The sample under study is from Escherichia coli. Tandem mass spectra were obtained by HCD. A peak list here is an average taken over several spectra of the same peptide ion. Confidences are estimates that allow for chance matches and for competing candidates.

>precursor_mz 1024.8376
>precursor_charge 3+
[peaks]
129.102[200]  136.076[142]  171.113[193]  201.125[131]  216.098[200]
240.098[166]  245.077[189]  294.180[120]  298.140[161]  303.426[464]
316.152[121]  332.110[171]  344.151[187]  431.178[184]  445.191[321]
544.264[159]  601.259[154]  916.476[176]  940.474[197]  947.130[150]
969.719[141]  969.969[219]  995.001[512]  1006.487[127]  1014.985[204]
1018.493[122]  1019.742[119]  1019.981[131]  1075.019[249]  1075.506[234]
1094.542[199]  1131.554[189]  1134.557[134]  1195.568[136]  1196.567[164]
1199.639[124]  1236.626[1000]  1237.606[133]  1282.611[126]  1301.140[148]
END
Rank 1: SQQQEPLLC[Carbamidomethyl]PSYQSYFKTIEELQQK, high
Mods: carbamidomethylation on C9 | Monoisotopic mass: 3071.4910 Da | Explained intensity: 39% | Backbone bonds with an ion: 7 of 24 | Stretches of unproven order: S1-Q2, P6-L7, P10-K25
Annotated peaks: 129.102 [y1-H2O], 136.076 [immonium Y], 216.098 [b2], 344.151 [b3], 601.259 [b5], 995.001 [y16++], 1075.019 [y17++], 1075.506 [y17++ M+1], 1131.554 [y18++], 1236.626 [y20++], 1301.140 [y21++]